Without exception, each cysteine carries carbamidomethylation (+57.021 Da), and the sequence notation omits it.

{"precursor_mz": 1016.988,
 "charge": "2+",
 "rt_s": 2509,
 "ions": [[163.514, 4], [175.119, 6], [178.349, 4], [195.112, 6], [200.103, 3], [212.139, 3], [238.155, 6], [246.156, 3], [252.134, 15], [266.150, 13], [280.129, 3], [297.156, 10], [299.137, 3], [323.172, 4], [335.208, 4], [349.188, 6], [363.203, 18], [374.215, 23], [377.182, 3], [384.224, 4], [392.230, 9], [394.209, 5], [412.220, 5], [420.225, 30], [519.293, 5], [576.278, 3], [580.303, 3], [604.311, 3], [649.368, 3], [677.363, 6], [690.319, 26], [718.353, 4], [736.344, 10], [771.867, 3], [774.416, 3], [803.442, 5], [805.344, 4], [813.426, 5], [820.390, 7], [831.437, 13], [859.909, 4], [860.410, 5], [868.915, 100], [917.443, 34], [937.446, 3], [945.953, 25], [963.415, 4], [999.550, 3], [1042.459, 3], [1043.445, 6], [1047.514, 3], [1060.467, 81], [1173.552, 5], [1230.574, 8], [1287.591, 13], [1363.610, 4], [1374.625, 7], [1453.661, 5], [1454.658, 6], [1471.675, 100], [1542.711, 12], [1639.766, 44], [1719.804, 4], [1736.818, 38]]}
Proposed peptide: (carb)-VGPPPAPSGGLPGTDNSDQAR
Assignment confidence: probable, 90%
Other possibilities: none
Modifications: carbamylation on the N-terminus
Neutral mass: 2031.961 Da
Stretches of unproven order: G13-T14, S17-D18
Explained peaks: 175.119 = y1; 246.156 = y2; 374.215 = y3; 576.278 = y5; 690.319 = y6; 805.344 = y7; 963.415 = y9; 1060.467 = y10; 1173.552 = y11; 1230.574 = y12; 1287.591 = y13; 1374.625 = y14; 1471.675 = y15; 736.344 = y15^2; 1542.711 = y16; 771.867 = y16^2; 1639.766 = y17; 820.390 = y17^2; 1736.818 = y18; 868.915 = y18^2; 917.443 = y19^2; 945.953 = y20^2; 200.103 = b2; 297.156 = b3; 394.209 = b4; 1042.459 = y10-H2O; 1043.445 = y10-NH3; 1453.661 = y15-H2O; 1454.658 = y15-NH3; 1719.804 = y18-NH3; 859.909 = y18-H2O^2; 937.446 = y20-NH3^2; 195.112 = int(PP); 252.134 = int(GPP); 266.150 = int(PPA); 299.137 = int(PSGG); 349.188 = int(GPPP); 363.203 = int(PPPA); 412.220 = int(PSGGL); 860.410 = y18-H2O^2 isotope

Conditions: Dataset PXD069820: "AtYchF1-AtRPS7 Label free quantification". The specimen is from Arabidopsis thaliana. Label-free proteomics of Arabidopsis seedlings overexpressing AtYchF1 or AtRPS7 in their respective knockdown mutant backgrounds. Lines expressing interaction-deficient mutant forms are included to assess the functional significance of the YchF1–RPS7 interaction, with Columbia wild type as a control. Peptides were produced with trypsin as the protease. MS2 spectra: HCD, acquired on Orbitrap Fusion Lumos.